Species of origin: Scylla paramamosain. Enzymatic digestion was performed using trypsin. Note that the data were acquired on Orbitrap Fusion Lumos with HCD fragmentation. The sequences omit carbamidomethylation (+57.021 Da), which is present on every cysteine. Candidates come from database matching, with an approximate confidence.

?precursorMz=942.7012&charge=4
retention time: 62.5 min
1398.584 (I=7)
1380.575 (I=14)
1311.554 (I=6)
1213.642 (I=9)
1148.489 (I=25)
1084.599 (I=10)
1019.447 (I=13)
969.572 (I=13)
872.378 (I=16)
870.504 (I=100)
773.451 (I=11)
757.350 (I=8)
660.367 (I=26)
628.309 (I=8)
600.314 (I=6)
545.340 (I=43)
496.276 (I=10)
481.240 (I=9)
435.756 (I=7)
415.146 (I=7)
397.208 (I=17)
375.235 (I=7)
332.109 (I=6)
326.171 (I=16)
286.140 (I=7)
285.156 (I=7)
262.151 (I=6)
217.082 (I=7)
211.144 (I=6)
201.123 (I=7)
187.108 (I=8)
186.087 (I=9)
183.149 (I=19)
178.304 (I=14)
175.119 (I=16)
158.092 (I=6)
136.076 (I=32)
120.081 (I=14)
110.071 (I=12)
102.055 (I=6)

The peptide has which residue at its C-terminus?
Arginine, R.

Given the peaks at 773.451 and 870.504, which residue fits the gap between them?
The difference is 97.053, which corresponds to proline (P), residue mass 97.053.

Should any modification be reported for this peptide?
No reportable modification.

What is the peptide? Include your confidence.
LETHFEDFEYSLINAVDDTTDVEDVPIDAVISR
Reliability: 99%
Other candidates: none in contention

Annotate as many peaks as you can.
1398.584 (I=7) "b11"
1380.575 (I=14) "b11-18"
1311.554 (I=6) "b10"
1213.642 (I=9) "y11"
1148.489 (I=25) "b9"
1084.599 (I=10) "y10"
1019.447 (I=13) "b8"
969.572 (I=13) "y9"
872.378 (I=16) "b7"
870.504 (I=100) "y8"
773.451 (I=11) "y7"
757.350 (I=8) "b6"
660.367 (I=26) "y6"
628.309 (I=8) "b5"
600.314 (I=6) "a5"
545.340 (I=43) "y5"
496.276 (I=10) "int(PIDAV)"
481.240 (I=9) "b4"
435.756 (I=7) "y8^2"
415.146 (I=7) "?"
397.208 (I=17) "int(PIDA)"
375.235 (I=7) "y3"
332.109 (I=6) "int(DDT)"
326.171 (I=16) "b3-18"
286.140 (I=7) "int(AVD)"
285.156 (I=7) "int(NAV)"
262.151 (I=6) "y2"
217.082 (I=7) "int(DT)"
211.144 (I=6) "int(PI)"
201.123 (I=7) "int(SL)"
187.108 (I=8) "?"
186.087 (I=9) "int(NA)"
183.149 (I=19) "int(PI-28)"
178.304 (I=14) "?"
175.119 (I=16) "y1"
158.092 (I=6) "y1-17"
136.076 (I=32) "imm. Y"
120.081 (I=14) "imm. F"
110.071 (I=12) "imm. H"
102.055 (I=6) "imm. E"

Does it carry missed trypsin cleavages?
Count: 0.

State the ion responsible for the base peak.
The ion y8 accounts for m/z 870.504: the last 8 residues (PIDAVISR), charge 1+.

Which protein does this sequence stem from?
Tyrosinase copper-binding domain-containing protein (O3P69_015331, A0AAW0T4M2), residues 475 to 507 (shared; other genes: 1).

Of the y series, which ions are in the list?
y1, y2, y3, y5, y6, y7, y8, y9, y10 and y11.